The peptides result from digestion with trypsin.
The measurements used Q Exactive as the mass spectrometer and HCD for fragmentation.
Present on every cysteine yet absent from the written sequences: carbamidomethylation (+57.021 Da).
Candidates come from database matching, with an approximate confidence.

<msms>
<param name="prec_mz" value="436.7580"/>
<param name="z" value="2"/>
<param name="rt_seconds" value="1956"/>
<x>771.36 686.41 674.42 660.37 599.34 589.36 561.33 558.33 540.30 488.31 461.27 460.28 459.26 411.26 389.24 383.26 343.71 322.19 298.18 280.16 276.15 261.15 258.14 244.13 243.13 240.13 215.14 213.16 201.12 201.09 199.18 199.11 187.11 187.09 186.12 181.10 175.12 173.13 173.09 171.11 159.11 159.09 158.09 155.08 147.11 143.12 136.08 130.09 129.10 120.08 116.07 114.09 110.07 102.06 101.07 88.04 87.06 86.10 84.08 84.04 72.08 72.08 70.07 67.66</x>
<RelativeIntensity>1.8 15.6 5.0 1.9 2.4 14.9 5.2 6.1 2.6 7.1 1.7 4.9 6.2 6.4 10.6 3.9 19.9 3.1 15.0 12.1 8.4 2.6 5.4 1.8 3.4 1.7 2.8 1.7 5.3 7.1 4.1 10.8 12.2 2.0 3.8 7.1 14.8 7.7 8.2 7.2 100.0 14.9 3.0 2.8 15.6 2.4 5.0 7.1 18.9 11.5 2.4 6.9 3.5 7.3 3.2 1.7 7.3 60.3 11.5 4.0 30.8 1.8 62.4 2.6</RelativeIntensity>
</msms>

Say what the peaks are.
147.11 → y1 +K
276.15 → y2 +E
389.24 → y3 +L
488.31 → y4 +V
589.36 → y5 +T
686.41 → y6 +P
343.71 → y6++
187.11 → b2 +SV
129.10 → y1-H2O
130.09 → y1-NH3
258.14 → y2-H2O
159.11 → a2
171.11 → int PT-CO
173.13 → int TV-CO
181.10 → int PT-H2O
199.11 → int PT
201.12 → int TV
213.16 → int VL
215.14 → int LE-CO
243.13 → int LE
280.16 → int VPT-H2O
298.18 → int VPT
411.26 → int PTVL
540.30 → int PTVLE
70.07 → Imm-P
72.08 → Imm-V
84.04 → Imm-E-H2O
84.08 → Imm-K-NH3
86.10 → Imm-L/I
102.06 → Imm-E

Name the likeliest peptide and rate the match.
SVPTVLEK (99%)